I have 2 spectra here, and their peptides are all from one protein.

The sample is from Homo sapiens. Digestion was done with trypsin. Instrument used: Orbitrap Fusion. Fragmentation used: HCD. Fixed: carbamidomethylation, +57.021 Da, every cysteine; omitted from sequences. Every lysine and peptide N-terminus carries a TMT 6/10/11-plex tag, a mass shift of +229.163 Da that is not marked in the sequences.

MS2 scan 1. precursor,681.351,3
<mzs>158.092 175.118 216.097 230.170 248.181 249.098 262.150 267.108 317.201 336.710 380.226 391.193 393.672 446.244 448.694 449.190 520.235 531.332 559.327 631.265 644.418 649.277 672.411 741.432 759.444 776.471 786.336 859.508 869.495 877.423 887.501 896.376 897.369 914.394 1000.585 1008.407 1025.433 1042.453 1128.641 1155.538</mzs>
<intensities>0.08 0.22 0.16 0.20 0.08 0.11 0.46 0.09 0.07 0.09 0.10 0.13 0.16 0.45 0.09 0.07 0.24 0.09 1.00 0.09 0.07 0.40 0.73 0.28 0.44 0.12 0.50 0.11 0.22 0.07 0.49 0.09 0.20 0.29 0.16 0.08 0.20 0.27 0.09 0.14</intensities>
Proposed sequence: SELLSQLQQHEEESR
Conf.: confident
Ions assigned: 175.118 y1+, 262.150 y2+, 391.193 y3+, 520.235 y4+, 649.277 y5+, 786.336 y6+, 393.672 y6++, 914.394 y7+, 1042.453 y8+, 1155.538 y9+, 317.201 b1+, 446.244 b2+, 559.327 b3+, 672.411 b4+, 759.444 b5+, 887.501 b6+, 1000.585 b7+, 1128.641 b8+, 158.092 y1-NH3+, 631.265 y5-H2O+, 896.376 y7-H2O+, 897.369 y7-NH3+, 448.694 y7-H2O++, 449.190 y7-NH3++, 1025.433 y8-NH3+, 741.432 b5-H2O+, 869.495 b6-H2O+, 531.332 a3+, 644.418 a4+, 859.508 a6+, 216.097 int(SQ), 249.098 int(HE-H2O), 267.108 int(HE), 230.170 cleaved tag

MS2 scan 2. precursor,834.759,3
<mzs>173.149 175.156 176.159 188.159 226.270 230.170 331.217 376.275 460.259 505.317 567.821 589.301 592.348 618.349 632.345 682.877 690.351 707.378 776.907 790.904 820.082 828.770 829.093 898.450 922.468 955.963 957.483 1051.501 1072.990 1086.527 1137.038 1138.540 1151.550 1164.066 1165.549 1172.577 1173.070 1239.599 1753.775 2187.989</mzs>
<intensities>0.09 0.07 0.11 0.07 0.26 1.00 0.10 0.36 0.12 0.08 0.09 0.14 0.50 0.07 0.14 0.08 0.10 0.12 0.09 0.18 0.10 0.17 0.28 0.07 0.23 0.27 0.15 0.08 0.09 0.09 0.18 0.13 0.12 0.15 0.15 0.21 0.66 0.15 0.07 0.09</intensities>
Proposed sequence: TEETSKETSESQDSEK
Conf.: confident
Ions assigned: 376.275 y1+, 505.317 y2+, 592.348 y3+, 707.378 y4+, 922.468 y6+, 1051.501 y7+, 1138.540 y8+, 1239.599 y9+, 957.483 y13++, 1086.527 y15++, 331.217 b1+, 460.259 b2+, 589.301 b3+, 690.351 b4+, 567.821 b6++, 632.345 b7++, 790.904 b10++, 898.450 b12++, 955.963 b13++, 230.170 cleaved tag

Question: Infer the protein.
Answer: Small ribosomal subunit protein mS31 (MRPS31, Q92665).

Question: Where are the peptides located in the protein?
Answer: TEETSKETSESQDSEK (77-92), SELLSQLQQHEEESR (175-189).

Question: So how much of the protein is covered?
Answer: The coverage comes to 31 of 395 residues, or 8%.